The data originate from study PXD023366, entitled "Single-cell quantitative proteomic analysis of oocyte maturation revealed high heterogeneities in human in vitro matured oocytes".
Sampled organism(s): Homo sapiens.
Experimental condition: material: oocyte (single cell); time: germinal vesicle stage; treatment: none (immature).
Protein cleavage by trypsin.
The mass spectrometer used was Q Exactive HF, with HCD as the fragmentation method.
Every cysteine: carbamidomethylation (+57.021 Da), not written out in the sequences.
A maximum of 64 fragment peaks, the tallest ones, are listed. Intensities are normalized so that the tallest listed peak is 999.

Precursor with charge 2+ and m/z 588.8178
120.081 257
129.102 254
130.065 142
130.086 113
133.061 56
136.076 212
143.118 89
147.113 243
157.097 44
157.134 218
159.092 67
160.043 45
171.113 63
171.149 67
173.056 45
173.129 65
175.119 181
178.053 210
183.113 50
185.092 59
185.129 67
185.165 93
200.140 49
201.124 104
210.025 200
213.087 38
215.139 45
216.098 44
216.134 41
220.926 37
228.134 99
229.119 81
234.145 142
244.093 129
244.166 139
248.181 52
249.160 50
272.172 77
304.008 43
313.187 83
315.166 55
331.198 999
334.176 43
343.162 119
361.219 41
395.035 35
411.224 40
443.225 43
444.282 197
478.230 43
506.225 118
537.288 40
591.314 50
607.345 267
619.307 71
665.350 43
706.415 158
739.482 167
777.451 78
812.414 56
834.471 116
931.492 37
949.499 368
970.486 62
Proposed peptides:
- GGLN(deam)GAVYLPSK, 0.99
PTMs: deamidation on N4 | Elemental formula: C53H85N13O17 | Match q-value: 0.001
Peak annotations: y(3) at 331.198, y(9) at 949.499, y(5) at 607.345, y(1)-H2O at 129.102, y(1) at 147.113, immonium Y at 136.076, y(4) at 444.282, y(6) at 706.415, y(2) at 234.145, internal N(deam)GA at 244.093, b(4) at 343.162, y(8) at 834.471, y(1)-NH3 at 130.086, internal LN(deam)-CO at 201.124, b(3) at 228.134, internal GL-CO at 143.118, y(3)-H2O at 313.187, internal LN(deam) at 229.119, y(7) at 777.451, internal GL at 171.113, internal PS at 185.092, a(4) at 315.166, a(3) at 200.140, internal N(deam)G at 173.056, internal PS-CO at 157.097, internal AVY at 334.176, y(2)-H2O at 216.134, y(9)-H2O at 931.492